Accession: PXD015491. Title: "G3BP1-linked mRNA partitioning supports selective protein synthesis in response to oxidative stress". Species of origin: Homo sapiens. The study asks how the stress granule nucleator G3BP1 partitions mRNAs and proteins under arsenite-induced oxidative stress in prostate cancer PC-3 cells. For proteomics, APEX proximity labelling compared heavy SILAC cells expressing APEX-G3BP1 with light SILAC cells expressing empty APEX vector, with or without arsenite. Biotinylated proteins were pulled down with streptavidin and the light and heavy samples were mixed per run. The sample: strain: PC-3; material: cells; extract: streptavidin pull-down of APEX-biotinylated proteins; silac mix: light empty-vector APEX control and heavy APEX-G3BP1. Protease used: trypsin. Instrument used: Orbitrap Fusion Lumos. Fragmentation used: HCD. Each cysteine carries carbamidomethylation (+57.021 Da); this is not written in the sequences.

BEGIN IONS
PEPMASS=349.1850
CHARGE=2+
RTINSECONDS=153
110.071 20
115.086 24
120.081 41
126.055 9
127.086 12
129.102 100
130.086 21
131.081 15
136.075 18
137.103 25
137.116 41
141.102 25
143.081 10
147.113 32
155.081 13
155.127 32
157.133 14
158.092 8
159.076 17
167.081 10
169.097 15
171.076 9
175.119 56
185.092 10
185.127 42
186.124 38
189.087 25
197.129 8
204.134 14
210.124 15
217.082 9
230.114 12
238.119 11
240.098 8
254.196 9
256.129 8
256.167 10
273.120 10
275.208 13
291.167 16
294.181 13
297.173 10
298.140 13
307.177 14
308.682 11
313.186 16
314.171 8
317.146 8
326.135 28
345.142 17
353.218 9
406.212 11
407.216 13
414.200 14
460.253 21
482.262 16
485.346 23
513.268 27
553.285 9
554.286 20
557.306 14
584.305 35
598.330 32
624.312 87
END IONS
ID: EAPGAPR (prob. 0.55) / something else (prob. 0.45)
Neutral mass: 696.355 Da
Peak labels:
y1-NH3: 158.092
y1: 175.119
b3: 298.140